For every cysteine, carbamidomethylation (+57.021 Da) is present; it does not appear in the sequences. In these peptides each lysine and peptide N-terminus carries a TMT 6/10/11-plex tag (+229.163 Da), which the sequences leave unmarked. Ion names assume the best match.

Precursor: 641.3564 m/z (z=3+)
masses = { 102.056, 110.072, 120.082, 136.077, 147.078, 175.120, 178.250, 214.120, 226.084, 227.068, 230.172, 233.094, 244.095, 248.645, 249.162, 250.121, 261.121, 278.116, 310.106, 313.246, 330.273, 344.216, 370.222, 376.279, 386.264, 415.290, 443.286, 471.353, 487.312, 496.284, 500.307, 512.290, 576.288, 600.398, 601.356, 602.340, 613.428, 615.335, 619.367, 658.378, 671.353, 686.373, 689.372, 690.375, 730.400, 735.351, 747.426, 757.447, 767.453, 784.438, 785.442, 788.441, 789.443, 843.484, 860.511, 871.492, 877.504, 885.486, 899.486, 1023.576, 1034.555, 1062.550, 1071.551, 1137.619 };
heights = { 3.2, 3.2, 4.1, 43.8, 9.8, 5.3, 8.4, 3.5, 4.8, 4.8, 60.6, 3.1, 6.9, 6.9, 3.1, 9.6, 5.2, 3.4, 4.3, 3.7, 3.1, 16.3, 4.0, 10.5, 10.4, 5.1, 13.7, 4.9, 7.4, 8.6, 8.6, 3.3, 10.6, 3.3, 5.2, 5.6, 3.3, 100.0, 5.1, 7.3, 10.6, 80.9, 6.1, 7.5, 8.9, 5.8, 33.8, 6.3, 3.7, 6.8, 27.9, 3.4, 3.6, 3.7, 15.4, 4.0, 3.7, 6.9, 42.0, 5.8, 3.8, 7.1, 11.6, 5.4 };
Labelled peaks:
ion	m/z
y1	147.078
y2	261.121
y4	747.426
y5	860.511
y6	1023.576
y6 2+	512.290
y7	1137.619
b1	344.216
b2	443.286
b3	500.307
b4	615.335
b5	686.373
b6	785.442
b7	899.486
b8	1062.550
y2-NH3	244.095
y4-NH3	730.400
y5-NH3	843.484
a2	415.290
a5	658.378
a6	757.447
a7	871.492
a8	1034.555
internal VN	214.120
internal NY-CO	250.121
internal NY	278.116
internal IK	471.353
internal KE	487.312
internal IKE	600.398
internal KEN	601.356
Imm-E	102.056
Imm-Y	136.077
whole tag	230.172
Interpretation: NVGDAVNYIKENQ
Conf.: high
Modifications: only the fixed ones
Chemical formula: C78[13C]8H138N20[15N]2O27
Error: +8.5 ppm
Protein's organism: Desulfitobacterium hafniense
Order not fixed by the main ion series: K10-E11

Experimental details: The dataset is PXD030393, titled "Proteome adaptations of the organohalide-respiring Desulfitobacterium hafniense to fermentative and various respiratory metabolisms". Sample from Desulfitobacterium hafniense DCB-2. Enzyme used for proteolysis: trypsin. The fragmentation method was HCD, and the measurements were made on Orbitrap Fusion Lumos.